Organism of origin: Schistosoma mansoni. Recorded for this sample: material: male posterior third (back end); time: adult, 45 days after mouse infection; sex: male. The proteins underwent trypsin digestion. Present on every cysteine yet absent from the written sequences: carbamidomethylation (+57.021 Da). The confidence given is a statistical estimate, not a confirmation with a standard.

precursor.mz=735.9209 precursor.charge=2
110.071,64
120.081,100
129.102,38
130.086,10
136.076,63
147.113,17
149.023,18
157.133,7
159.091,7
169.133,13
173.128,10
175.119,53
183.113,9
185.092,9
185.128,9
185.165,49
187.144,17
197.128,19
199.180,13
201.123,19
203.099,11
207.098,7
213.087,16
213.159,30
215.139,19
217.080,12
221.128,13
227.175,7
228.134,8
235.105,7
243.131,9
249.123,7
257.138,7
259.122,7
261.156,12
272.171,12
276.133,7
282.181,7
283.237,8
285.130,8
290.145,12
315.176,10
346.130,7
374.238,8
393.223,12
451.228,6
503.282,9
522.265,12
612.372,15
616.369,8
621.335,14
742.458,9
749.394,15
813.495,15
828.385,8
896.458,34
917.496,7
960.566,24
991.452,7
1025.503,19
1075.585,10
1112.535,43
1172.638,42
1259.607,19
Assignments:
147.113 → y1
261.156 → y2
374.238 → y3
503.282 → y4
616.369 → y5
213.159 → b2
129.102 → y1-H2O
130.086 → y1-NH3
621.335 → y11-NH3++
185.165 → a2
Proposed peptides:
1. VLLGNMNLLELNK [strong, 90%]
Molecular formula: C65H115N17O19S | Theoretical neutral mass: 1469.8276 Da | Error: -0.2 ppm | Explained intensity: 17% | Bond coverage: 6 of 12 | From protein: Glycogen debranching enzyme (A0A3Q0KC14) | Protein's organism: Schistosoma mansoni | Order not shown by the fragments: V1-L2, L3-L8